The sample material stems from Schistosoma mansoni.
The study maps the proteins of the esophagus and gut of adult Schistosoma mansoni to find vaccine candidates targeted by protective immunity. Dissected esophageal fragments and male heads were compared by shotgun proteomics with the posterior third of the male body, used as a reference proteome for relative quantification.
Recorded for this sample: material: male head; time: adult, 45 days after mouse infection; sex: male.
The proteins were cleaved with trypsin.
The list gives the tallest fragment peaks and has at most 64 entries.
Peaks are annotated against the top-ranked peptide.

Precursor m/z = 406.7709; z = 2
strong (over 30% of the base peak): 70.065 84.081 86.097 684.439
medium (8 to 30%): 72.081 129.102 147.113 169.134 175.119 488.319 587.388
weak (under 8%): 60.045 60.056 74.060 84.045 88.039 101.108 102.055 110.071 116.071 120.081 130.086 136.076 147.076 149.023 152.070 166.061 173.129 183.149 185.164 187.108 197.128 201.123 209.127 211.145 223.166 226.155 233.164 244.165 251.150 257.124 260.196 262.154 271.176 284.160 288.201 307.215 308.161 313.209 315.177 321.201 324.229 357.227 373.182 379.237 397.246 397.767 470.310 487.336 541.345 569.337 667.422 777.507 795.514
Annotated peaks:
mz,ion
175.119,y1
288.201,y2
488.319,y4
587.388,y5
684.439,y6
226.155,b2
271.176,y2-17
470.310,y4-18
209.127,b2-17
307.215,b3-18
101.108,a1
397.767,p-18^2
169.134,internal-PV-28
173.129,internal-SI-28
187.108,internal-VS
197.128,internal-PV
201.123,internal-SI
284.160,internal-PVS
397.246,internal-PVSI
60.045,imm(S)
70.065,imm(P)
72.081,imm(V)
84.081,imm(K-17)
86.097,imm(L/I)
Best candidate: KPVSILR
Certainty: high, 99%
Chemical formula: C37H69N11O9
Monoisotopic mass: 811.5280 Da
Mass error: -0.9 ppm
Intensity explained: 70%
Cleavages seen: 5 of 6
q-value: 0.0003
Protein match: Synaptogyrin (G4VMD6)
Position in protein: 24-30
Observed mass: 811.527 Da